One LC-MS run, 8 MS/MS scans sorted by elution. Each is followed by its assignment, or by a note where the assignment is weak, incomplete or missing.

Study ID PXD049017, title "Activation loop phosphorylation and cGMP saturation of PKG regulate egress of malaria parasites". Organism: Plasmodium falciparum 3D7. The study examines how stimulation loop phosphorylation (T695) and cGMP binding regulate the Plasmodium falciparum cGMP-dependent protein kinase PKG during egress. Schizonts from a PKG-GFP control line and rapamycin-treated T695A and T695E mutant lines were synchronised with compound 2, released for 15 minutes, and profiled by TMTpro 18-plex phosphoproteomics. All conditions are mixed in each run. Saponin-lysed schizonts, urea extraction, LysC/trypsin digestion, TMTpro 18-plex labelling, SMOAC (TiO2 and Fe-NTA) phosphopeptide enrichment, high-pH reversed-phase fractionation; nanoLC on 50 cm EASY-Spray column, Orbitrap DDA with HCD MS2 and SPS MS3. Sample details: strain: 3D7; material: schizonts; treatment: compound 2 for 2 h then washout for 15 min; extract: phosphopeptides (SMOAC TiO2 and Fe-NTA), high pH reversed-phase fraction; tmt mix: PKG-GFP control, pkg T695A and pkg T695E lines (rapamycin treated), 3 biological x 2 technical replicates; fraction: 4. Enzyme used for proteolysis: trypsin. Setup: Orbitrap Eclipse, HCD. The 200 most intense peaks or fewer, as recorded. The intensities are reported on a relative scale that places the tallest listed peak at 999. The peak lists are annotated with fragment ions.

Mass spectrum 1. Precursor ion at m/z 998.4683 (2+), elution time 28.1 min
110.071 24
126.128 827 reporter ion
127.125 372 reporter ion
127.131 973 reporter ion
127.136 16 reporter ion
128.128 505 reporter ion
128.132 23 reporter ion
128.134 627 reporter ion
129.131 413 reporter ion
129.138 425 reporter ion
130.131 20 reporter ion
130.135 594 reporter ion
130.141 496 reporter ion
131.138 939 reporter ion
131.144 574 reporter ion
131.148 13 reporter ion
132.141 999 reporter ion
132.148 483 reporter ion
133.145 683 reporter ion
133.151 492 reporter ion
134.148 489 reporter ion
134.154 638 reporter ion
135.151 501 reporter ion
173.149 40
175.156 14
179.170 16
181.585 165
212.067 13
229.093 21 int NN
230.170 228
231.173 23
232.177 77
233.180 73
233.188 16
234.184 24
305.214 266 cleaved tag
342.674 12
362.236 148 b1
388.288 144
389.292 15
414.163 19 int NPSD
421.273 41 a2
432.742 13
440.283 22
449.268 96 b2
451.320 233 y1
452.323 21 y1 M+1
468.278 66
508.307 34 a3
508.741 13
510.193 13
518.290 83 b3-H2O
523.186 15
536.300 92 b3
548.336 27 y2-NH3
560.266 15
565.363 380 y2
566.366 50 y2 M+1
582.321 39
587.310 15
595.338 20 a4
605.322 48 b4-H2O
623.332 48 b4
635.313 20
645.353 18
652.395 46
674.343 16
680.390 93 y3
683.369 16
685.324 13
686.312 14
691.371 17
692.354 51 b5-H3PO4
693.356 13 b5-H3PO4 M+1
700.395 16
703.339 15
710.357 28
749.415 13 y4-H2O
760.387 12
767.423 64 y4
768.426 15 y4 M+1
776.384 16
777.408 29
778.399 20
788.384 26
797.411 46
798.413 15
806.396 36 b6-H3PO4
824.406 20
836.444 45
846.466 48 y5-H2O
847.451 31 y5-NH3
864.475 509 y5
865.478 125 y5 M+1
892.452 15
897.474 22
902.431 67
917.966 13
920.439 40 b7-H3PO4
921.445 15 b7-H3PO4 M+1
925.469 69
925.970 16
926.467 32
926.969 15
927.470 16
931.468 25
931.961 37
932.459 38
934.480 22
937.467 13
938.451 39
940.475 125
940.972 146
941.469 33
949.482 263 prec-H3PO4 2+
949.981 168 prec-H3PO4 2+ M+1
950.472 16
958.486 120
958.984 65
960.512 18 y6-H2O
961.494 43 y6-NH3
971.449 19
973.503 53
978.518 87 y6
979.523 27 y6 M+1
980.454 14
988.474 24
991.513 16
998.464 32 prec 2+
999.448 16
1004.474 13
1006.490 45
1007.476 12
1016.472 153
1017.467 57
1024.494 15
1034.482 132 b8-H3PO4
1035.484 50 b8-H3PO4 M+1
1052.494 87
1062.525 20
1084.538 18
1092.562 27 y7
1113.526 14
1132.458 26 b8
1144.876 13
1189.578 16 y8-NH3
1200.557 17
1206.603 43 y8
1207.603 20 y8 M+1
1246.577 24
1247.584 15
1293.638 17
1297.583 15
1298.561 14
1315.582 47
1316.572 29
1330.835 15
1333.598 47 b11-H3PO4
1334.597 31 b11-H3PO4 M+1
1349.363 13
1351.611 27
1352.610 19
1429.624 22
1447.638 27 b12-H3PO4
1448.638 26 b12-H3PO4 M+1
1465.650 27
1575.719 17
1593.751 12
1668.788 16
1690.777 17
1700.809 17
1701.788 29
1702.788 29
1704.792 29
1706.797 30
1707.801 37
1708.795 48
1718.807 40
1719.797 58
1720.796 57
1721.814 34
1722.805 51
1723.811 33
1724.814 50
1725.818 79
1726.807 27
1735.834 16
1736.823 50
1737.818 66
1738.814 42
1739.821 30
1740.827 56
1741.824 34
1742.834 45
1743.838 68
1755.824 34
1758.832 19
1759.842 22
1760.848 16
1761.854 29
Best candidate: [+304.2071]-GSSSS[+79.9663]NNNPSDNK[+304.2071]
Confidence: 80%
Alternatives: [+304.2071]-GSSS[+79.9663]SNNNPSDNK[+304.2071] 15%
These differ only in where the modification sits.

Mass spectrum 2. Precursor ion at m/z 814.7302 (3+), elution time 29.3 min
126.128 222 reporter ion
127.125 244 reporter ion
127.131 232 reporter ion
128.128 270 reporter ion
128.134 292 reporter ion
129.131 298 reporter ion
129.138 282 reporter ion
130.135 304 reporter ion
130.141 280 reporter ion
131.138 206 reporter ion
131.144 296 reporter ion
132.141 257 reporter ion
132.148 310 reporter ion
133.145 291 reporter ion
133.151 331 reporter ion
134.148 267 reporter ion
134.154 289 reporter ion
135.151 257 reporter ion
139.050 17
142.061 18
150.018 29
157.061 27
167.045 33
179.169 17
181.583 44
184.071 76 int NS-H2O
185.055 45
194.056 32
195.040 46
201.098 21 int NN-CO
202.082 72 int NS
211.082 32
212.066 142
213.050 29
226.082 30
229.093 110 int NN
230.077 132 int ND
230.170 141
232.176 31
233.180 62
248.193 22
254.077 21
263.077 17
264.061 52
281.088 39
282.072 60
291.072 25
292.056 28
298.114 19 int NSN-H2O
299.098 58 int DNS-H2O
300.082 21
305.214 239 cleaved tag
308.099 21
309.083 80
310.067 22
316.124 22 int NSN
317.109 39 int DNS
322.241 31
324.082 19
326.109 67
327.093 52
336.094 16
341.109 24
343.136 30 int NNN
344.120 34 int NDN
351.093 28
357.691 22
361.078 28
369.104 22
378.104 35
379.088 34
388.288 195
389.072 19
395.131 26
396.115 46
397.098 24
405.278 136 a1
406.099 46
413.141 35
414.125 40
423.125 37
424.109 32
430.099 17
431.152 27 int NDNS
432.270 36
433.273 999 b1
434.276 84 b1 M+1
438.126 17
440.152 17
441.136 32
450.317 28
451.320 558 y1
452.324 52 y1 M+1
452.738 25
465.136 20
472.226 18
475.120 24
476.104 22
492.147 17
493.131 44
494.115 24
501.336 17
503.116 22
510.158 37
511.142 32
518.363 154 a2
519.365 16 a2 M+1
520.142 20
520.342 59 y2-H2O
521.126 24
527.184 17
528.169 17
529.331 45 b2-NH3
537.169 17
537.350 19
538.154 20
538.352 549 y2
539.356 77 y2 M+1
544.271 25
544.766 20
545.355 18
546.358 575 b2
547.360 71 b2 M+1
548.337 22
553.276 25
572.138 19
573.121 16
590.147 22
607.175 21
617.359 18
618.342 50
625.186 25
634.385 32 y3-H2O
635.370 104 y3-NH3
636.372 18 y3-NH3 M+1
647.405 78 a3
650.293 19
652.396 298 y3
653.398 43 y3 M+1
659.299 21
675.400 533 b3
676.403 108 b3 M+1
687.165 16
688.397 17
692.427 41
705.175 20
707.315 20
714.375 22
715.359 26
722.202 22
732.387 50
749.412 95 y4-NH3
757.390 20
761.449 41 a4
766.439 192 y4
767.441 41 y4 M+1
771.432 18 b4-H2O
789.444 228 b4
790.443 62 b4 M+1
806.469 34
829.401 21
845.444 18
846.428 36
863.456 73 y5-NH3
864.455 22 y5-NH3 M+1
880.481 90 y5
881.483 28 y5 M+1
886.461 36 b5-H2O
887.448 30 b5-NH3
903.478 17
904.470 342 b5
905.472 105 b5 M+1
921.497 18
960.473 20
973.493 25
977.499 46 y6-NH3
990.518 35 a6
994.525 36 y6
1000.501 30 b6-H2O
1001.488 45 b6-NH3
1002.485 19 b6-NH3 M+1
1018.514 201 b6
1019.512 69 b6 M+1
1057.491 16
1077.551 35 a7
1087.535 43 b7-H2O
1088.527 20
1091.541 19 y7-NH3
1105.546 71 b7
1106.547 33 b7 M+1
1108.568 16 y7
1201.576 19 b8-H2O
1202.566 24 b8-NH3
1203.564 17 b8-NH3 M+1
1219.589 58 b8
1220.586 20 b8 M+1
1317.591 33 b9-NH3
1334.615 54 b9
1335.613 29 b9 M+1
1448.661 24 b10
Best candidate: [+304.2071]-QIENDNSNDNNNNNSK[+304.2071]
Confidence: 99%
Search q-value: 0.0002

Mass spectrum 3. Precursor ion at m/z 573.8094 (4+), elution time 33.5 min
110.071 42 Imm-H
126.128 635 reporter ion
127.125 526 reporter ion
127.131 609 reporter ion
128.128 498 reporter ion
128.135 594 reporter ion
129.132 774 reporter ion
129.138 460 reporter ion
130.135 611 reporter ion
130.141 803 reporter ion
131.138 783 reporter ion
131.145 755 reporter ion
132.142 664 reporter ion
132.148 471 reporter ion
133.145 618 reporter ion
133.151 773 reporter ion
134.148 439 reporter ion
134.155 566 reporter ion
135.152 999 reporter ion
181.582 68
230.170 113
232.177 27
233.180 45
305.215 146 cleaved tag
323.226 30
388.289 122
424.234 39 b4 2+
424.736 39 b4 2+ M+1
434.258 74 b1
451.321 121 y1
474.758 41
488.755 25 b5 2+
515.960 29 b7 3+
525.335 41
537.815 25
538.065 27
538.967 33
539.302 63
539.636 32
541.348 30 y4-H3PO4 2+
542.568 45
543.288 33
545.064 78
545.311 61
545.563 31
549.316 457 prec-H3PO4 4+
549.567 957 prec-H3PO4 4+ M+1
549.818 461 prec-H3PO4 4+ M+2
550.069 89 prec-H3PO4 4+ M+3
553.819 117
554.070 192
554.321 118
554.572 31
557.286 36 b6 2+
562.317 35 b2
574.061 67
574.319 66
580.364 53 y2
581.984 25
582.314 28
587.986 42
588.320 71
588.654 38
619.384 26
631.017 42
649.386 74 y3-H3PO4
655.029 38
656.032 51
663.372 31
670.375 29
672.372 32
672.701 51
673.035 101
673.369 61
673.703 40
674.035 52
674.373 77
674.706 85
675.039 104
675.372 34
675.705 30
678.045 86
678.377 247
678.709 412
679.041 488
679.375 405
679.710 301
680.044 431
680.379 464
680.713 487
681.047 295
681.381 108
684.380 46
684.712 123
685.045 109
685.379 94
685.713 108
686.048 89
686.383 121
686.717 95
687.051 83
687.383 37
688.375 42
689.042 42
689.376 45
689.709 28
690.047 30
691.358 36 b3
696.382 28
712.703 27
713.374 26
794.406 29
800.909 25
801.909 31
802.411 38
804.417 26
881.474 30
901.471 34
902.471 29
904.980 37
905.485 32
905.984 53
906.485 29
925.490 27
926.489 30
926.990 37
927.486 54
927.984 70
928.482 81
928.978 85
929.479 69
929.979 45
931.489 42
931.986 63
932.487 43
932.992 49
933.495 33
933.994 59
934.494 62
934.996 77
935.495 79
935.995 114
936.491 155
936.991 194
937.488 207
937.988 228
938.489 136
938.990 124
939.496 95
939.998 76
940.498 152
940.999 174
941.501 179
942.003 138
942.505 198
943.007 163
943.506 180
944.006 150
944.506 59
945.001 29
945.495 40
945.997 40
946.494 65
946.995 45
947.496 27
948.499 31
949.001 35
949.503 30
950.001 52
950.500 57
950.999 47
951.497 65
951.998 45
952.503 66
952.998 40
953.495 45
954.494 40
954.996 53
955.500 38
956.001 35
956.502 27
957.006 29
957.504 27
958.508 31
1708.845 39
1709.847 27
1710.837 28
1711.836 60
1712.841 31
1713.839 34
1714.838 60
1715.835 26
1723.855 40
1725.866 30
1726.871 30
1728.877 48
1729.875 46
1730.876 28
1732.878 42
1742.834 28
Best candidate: [+304.2071]-EQEREHK[+304.2071]S[+79.9663]EK[+304.2071]
Confidence: 90%
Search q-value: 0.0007

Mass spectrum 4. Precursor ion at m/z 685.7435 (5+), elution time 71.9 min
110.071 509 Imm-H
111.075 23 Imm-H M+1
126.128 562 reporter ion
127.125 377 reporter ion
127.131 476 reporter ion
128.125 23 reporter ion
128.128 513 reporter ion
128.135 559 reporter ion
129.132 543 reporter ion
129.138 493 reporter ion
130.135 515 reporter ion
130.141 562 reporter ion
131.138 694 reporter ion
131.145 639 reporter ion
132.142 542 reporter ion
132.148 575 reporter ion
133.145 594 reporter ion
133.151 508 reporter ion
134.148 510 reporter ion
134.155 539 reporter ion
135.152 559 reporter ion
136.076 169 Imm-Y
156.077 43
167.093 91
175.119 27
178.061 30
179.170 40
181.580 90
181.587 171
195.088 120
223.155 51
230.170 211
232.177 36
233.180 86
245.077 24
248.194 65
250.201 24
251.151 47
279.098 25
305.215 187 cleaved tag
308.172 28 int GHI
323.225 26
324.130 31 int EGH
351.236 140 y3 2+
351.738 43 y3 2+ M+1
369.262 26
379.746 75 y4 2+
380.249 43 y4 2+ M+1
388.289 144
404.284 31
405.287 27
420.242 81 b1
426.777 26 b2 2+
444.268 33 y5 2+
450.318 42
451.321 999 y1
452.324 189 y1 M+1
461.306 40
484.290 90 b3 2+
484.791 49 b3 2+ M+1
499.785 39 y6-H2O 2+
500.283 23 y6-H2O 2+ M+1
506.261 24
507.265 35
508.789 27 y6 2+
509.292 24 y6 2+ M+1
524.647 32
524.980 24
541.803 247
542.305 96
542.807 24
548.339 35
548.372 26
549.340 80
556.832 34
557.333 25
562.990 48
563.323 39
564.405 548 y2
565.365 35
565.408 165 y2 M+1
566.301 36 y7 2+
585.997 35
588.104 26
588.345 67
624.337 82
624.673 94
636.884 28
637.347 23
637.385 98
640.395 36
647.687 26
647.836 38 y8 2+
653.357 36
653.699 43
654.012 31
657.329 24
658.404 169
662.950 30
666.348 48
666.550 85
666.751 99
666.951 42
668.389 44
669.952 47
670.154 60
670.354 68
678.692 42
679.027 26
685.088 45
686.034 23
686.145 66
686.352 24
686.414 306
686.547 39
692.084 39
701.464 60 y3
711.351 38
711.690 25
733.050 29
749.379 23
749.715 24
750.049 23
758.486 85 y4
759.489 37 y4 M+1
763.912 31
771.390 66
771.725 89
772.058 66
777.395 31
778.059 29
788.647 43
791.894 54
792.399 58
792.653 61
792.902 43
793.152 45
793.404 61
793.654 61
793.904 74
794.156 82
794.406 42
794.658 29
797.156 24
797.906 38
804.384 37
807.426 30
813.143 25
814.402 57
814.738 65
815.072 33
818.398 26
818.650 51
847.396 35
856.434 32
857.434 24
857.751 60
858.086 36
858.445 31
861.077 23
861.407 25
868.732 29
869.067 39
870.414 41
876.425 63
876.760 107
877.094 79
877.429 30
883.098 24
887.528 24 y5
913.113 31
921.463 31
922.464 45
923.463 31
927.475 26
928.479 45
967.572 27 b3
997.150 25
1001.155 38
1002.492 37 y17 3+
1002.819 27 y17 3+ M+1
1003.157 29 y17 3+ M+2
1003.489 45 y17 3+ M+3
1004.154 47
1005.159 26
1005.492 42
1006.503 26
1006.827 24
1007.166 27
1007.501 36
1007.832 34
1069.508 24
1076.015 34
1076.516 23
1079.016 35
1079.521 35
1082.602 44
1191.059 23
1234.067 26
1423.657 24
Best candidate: [+304.2071]-DK[+304.2071]DNGK[+304.2071]DS[+79.9663]DYYDEEGHIK[+304.2071]
Confidence: 65%
Alternatives: [+304.2071]-DK[+304.2071]DNGK[+304.2071]DSDY[+79.9663]YDEEGHIK[+304.2071] 15%; [+304.2071]-DK[+304.2071]DNGK[+304.2071]DSDYY[+79.9663]DEEGHIK[+304.2071] 5%
These differ only in where the modification sits.

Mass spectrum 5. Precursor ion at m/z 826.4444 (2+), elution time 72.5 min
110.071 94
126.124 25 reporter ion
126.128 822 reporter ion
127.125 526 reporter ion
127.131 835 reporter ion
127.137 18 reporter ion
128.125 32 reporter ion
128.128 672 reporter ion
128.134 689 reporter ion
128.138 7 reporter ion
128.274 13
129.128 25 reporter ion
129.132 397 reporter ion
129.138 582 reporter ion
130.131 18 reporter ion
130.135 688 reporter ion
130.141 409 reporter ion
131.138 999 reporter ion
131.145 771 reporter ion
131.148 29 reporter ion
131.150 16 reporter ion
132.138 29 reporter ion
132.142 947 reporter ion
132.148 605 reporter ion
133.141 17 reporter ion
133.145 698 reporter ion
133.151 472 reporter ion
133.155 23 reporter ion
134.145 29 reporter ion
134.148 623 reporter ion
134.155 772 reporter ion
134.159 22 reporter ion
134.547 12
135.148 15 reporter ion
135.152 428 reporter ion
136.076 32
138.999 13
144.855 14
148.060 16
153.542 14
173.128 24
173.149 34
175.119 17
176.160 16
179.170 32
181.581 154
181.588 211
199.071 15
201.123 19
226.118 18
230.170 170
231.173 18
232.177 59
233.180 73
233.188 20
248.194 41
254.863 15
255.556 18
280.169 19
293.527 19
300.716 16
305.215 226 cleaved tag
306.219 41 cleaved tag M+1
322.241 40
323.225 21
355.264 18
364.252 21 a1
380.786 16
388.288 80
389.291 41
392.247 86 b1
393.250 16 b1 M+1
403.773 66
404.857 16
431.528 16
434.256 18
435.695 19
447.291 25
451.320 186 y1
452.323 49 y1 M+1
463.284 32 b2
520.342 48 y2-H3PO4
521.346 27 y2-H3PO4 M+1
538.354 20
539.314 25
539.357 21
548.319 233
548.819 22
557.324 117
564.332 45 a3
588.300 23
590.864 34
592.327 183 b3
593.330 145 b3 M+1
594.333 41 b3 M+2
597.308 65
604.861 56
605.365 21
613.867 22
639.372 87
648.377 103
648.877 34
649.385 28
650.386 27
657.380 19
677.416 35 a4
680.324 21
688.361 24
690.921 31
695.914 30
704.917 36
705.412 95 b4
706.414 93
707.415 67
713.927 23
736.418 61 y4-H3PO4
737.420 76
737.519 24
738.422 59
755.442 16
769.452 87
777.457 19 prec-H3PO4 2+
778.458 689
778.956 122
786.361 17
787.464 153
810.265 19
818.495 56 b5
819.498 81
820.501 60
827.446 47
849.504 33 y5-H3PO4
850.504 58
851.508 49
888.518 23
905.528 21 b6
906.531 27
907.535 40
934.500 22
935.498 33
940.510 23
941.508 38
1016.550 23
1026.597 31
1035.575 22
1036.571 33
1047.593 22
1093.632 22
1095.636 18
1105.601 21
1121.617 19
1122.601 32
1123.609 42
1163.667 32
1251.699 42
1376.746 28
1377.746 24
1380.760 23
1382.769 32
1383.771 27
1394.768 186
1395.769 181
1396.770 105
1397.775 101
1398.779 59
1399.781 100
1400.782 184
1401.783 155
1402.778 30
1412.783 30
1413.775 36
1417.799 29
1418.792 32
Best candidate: [+304.2071]-SAEILSES[+79.9663]K[+304.2071]
Confidence: 85%
Alternatives: [+304.2071]-SAEILS[+79.9663]ESK[+304.2071] 15%
These differ only in where the modification sits.
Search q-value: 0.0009

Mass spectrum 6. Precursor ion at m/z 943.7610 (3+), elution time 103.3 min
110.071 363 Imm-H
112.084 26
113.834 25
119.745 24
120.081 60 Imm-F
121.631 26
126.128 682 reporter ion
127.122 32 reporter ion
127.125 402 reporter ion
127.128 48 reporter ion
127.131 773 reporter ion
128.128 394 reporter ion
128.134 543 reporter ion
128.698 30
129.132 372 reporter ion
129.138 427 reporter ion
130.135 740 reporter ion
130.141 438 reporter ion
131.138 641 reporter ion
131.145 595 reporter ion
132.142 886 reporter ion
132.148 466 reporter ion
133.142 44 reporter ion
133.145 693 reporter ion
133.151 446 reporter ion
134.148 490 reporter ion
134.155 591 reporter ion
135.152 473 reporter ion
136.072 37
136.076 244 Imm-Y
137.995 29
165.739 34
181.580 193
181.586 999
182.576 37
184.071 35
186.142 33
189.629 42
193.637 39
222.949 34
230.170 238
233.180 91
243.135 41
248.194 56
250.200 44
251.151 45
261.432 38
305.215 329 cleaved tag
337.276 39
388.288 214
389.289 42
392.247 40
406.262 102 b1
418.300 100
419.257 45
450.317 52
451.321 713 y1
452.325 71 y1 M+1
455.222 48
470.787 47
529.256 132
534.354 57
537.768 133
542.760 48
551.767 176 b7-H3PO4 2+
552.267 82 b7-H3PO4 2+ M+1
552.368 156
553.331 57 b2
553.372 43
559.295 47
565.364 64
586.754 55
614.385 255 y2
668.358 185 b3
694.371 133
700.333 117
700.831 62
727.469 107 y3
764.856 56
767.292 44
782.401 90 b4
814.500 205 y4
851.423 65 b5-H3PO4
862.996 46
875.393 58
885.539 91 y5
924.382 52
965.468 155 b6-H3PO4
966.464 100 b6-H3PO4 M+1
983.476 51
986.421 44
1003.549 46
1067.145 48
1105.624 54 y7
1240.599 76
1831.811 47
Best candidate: [+304.2071]-TFDNS[+79.9663]NHIS[+79.9663]DEGYASLYK[+304.2071]
Confidence: 95%
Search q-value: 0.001

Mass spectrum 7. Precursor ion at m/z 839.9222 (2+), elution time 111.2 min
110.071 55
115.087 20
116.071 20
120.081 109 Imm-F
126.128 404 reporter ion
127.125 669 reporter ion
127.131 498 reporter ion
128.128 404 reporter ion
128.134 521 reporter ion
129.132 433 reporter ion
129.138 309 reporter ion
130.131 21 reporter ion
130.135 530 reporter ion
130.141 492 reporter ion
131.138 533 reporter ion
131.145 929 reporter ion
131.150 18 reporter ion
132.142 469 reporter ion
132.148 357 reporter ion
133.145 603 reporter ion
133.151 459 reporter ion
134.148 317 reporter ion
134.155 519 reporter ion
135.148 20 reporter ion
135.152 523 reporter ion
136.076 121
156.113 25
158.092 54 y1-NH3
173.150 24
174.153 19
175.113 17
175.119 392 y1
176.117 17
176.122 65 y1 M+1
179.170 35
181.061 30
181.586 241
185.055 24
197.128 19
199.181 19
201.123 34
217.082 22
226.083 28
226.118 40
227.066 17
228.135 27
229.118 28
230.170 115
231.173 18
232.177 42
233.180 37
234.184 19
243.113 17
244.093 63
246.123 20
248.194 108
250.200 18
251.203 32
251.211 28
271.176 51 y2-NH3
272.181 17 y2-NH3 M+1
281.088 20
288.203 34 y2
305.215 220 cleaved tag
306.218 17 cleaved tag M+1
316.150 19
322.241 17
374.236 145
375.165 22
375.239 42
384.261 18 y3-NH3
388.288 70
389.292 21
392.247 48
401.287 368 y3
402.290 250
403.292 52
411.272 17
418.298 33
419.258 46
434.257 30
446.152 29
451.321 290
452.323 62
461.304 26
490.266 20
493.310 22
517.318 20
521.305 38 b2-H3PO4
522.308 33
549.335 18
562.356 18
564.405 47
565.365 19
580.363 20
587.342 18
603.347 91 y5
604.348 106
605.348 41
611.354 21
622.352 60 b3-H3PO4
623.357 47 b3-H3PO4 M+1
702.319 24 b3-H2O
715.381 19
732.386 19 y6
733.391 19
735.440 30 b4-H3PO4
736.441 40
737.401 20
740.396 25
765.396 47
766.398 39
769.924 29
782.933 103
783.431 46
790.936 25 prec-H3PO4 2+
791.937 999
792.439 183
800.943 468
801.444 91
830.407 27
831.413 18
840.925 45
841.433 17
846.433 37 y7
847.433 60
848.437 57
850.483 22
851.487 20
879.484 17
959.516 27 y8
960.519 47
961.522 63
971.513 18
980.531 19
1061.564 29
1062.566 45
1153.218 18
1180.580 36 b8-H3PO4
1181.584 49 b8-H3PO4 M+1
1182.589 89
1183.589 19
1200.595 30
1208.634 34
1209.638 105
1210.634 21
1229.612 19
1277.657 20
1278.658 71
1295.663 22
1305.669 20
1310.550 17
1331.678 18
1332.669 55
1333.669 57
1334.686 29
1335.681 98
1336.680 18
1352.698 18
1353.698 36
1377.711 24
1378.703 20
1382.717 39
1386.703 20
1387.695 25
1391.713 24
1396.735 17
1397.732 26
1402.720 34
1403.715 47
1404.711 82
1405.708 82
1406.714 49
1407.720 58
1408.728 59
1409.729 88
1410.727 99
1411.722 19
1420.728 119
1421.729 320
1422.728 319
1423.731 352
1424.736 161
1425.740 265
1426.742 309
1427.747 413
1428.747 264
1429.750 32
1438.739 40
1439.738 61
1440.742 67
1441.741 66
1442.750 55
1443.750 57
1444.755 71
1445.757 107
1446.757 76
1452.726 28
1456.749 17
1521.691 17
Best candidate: [+304.2071]-S[+79.9663]FTINESDLLR
Confidence: 45%
Alternatives: [+304.2071]-SFT[+79.9663]INESDLLR 40%
These differ only in where the modification sits.

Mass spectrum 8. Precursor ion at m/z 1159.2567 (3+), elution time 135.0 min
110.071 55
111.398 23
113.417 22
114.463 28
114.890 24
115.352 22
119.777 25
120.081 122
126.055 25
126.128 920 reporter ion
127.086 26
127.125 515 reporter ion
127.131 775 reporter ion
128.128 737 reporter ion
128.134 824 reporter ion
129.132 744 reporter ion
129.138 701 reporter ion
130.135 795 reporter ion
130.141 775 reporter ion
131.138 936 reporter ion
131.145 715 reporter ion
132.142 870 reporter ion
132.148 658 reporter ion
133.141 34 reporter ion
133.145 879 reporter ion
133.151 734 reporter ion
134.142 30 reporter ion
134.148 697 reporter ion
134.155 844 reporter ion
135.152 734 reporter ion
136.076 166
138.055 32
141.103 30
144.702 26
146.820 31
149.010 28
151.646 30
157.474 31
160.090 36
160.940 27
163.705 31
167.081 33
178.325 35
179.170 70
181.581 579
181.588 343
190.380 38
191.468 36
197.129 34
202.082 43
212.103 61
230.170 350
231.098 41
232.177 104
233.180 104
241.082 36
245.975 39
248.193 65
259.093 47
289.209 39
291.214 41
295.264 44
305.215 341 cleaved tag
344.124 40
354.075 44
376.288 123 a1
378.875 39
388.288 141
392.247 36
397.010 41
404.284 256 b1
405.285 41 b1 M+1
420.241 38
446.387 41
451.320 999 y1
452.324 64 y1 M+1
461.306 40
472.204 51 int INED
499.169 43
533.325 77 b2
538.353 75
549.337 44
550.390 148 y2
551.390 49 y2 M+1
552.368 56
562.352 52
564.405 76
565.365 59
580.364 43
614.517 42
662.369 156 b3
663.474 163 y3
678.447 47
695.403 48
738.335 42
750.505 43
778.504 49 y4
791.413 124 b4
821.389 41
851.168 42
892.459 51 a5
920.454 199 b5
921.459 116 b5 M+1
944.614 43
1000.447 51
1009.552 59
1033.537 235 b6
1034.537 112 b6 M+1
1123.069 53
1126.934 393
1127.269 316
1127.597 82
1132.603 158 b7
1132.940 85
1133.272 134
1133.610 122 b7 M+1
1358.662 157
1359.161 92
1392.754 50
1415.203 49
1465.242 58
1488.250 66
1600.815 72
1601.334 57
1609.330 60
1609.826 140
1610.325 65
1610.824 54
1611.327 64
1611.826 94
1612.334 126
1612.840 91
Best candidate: [+304.2071]-VEEEELVTEEVIEREGS[+79.9663]INEDIVK[+304.2071]
Confidence: 75%
Alternatives: [+304.2071]-VEEEELVT[+79.9663]EEVIEREGSINEDIVK[+304.2071] 25%
These differ only in where the modification sits.